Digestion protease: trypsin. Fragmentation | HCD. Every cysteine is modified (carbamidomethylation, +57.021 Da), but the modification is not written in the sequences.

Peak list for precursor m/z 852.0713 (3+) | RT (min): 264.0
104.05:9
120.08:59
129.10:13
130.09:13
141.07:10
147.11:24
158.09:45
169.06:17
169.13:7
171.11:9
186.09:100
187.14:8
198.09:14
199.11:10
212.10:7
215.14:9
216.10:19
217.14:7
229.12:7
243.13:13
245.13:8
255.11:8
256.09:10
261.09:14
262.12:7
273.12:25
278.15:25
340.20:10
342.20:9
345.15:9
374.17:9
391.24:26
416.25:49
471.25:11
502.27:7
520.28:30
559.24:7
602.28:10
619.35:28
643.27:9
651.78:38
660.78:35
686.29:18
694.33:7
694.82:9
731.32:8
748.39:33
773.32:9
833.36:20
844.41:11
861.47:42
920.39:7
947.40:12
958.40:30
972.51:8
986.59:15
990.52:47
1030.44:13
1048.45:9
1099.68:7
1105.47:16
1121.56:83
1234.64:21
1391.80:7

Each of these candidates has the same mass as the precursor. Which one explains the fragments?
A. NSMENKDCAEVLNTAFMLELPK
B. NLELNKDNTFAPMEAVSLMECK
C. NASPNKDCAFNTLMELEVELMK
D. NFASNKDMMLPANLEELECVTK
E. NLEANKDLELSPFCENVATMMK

Answer: C (NASPNKDCAFNTLMELEVELMK).

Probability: 99%
Annotation: y1 +K = 147.11, y2 +M = 278.15, y3 +L = 391.24, y4 +E = 520.28, y5 +V = 619.35, y6 +E = 748.39, y7 +L = 861.47, y8 +E = 990.52, y9 +M = 1121.56, y10 +L = 1234.64, b2 +NA = 186.09, b3 +S = 273.12, b9 = 958.40, b10 +F = 1105.47, b12^2 +NT = 660.78, y1-H2O = 129.10, y1-NH3 = 130.09, y4-H2O = 502.27, y8-H2O = 972.51, b2-NH3 = 169.06, b3-H2O = 255.11, b3-NH3 = 256.09, b12-H2O^2 = 651.78, a2 = 158.09, int TL-CO = 187.14, int NT-H2O = 198.09, int PN = 212.10, int TL = 215.14, int NT = 216.10, int EV = 229.12, int EL = 243.13, int ME = 261.09, int FN = 262.12, int PNK = 340.20, int LEV = 342.20, int LME = 374.17, int ELEV = 471.25, int PNKDCA = 686.29, immonium M = 104.05, immonium F = 120.08